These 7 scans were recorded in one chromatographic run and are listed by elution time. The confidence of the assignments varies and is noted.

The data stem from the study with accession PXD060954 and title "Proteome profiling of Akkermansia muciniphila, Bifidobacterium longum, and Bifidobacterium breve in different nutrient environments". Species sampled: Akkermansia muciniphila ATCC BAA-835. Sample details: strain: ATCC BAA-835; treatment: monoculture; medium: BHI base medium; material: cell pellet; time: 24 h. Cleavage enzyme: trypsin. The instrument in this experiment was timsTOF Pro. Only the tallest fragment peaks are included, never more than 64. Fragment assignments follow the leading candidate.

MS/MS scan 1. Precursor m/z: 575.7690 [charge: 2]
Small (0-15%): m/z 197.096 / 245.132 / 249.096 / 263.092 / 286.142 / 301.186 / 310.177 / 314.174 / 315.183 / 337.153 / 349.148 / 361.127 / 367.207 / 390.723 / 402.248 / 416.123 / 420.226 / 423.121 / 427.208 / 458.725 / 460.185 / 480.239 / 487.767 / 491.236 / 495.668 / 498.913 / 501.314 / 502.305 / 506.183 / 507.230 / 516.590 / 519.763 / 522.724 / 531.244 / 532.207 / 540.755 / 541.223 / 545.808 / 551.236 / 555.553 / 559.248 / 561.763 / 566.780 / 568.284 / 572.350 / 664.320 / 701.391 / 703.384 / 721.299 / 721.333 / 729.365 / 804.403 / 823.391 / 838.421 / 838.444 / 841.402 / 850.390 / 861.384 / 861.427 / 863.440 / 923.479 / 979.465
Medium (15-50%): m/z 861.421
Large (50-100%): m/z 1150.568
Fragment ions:
  402.248 y3
  501.314 y4
  572.350 y5
  701.391 y6
  861.427 y7
  531.244 y8-H2O++
Likeliest peptide: AW(diox)C(cam)EAVVQR (confidence 40%)

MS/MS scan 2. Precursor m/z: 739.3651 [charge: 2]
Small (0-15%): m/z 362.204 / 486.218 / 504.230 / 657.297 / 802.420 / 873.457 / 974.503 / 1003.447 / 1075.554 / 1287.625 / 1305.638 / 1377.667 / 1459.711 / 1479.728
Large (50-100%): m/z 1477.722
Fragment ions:
  362.204 y3
  802.420 y6
  873.457 y7
  974.503 y8
  1075.554 y9
  1305.638 y11
  504.230 b5
  1003.447 b9
  1287.625 y11-H2O
  486.218 b5-H2O
  1477.722 prec
Likeliest peptide: TATETTAHW(kyn)ITNK (confidence 90%)

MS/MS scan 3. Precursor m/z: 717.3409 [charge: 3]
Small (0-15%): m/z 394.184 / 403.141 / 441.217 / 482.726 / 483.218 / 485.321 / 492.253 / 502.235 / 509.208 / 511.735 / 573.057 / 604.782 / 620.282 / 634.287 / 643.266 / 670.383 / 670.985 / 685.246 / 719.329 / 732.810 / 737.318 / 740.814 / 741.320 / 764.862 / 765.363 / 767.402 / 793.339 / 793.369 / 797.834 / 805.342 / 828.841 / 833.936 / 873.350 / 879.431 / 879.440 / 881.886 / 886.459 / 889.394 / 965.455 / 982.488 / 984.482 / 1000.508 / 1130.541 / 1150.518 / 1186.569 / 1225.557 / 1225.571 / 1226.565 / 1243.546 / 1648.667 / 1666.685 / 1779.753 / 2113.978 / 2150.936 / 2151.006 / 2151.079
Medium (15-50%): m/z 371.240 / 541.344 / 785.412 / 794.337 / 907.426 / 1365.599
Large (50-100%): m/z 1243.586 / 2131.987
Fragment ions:
  371.240 y3
  541.344 y5
  670.383 y6
  785.412 y7
  886.459 y8
  1000.508 y9
  1186.569 y11
  1243.586 y12
  764.862 y15++
  394.184 b4
  509.208 b5
  737.318 b7
  794.337 b8
  907.426 b9
  482.726 b10++
  1150.518 b12
  1365.599 b14
  740.814 b15++
  805.342 b16++
  1666.685 b17
  1779.753 b18
  767.402 y7-H2O
  982.488 y9-H2O
  1225.571 y12-H2O
  1226.565 y12-NH3
  502.235 b11-H2O++
  1648.667 b17-H2O
  881.886 b18-NH3++
  879.431 a9
  403.141 int TDEG
  741.320 b15++ 13C
  765.363 y15++ 13C
Likeliest peptide: HAGQDLN(deam)GIGGENTDEGLPVR (confidence 99%)

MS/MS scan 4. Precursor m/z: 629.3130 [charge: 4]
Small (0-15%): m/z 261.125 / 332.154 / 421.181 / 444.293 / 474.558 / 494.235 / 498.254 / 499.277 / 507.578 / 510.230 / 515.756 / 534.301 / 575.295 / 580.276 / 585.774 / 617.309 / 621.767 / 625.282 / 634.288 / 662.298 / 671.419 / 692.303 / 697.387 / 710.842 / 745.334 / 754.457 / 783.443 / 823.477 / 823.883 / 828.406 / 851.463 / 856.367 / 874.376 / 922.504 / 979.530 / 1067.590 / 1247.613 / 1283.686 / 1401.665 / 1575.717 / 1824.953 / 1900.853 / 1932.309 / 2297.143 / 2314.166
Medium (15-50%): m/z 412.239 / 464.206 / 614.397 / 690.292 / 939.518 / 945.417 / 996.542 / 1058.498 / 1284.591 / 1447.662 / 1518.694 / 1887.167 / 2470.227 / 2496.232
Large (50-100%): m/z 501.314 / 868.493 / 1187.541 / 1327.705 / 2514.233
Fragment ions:
  444.293 y4
  501.314 y5
  614.397 y6
  671.419 y7
  754.457 y8
  868.493 y9
  1067.590 y12
  534.301 y12++
  1327.705 y14
  1824.953 y19
  2314.166 y23
  690.292 b6
  874.376 b8
  945.417 b9
  1058.498 b10
  1187.541 b11
  1284.591 b12
  1447.662 b13
  1518.694 b14
  1575.717 b15
  823.883 b16++
  1900.853 b19
  634.288 b19+++
  851.463 y9-NH3
  922.504 y10-NH3
  979.530 y11-NH3
  2297.143 y23-NH3
  421.181 b4-H2O
  856.367 b8-H2O
  464.206 b9-H2O++
  662.298 a6
  2514.233 prec
  498.254 int PSAIE
Likeliest peptide: AETHNHPSAIEPYAGANT(-h2o)GLGGVIR (confidence 90%)

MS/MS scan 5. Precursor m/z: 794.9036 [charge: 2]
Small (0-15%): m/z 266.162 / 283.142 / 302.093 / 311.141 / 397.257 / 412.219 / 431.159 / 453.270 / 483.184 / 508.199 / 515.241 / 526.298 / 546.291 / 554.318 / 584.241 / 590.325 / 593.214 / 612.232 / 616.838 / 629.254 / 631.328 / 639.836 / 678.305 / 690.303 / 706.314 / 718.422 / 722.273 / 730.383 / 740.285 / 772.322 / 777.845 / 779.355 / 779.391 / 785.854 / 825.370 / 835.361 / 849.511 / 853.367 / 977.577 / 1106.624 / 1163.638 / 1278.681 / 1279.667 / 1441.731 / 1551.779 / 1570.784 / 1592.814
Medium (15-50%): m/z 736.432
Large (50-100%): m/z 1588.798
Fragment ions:
  397.257 y3
  526.298 y4
  736.432 y6
  849.511 y7
  977.577 y8
  1106.624 y9
  1163.638 y10
  1278.681 y11
  639.836 y11++
  1441.731 y12
  311.141 b2
  483.184 b4
  612.232 b5
  740.285 b6
  853.367 b7
  266.162 y2-H2O
  718.422 y6-H2O
  631.328 y11-NH3++
  722.273 b6-H2O
  835.361 b7-H2O
  283.142 a2
  1588.798 prec
  453.270 int IPLE
  590.325 int PLELH
Likeliest peptide: FYN(deam)GEQIPLELHK (confidence 99%)

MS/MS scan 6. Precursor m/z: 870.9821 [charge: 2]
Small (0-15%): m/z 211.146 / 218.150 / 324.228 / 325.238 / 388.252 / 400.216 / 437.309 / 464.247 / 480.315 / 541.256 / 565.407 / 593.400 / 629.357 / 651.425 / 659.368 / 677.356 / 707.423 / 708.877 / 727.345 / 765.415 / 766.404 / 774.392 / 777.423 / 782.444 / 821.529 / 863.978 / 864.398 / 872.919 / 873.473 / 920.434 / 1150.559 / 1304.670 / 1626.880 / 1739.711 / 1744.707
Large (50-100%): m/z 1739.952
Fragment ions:
  218.150 y2
  388.252 y4
  659.368 y7
  920.434 y9
  708.877 y15++
  765.415 y16++
  1626.880 y17
  211.146 b2
  324.228 b3
  437.309 b4
  593.400 b6
  565.407 a6
Likeliest peptide: IPIIGVGGIM(ox)NGVDAVAK as its M+1 isotope (confidence 60%); or IPIIGVGGIM(ox)N(deam)GVDAVAK (confidence 30%)
A deamidated peptide is hard to tell from a heavier isotope of the unmodified one.

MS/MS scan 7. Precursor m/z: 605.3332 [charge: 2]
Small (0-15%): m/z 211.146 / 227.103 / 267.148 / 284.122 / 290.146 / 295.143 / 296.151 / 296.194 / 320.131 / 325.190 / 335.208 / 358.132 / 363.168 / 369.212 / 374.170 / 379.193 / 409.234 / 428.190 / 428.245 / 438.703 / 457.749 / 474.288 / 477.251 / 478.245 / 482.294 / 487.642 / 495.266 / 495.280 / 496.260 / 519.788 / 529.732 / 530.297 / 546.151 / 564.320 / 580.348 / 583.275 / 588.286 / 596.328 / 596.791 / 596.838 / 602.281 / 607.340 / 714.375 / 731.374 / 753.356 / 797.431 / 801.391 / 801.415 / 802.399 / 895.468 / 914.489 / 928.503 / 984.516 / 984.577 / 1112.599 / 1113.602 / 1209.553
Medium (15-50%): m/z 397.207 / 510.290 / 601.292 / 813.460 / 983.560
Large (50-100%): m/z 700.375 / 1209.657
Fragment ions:
  474.288 y3
  700.375 y5
  813.460 y6
  983.560 y8
  1112.599 y9
  227.103 b2
  284.122 b3
  397.207 b4
  510.290 b5
  607.340 b6
  379.193 b4-H2O
  369.212 a4
  482.294 a5
  596.328 prec-H2O++
  1209.657 prec
  1113.602 y9 13C
Likeliest peptide: PEGLLPEWLR (confidence 99%)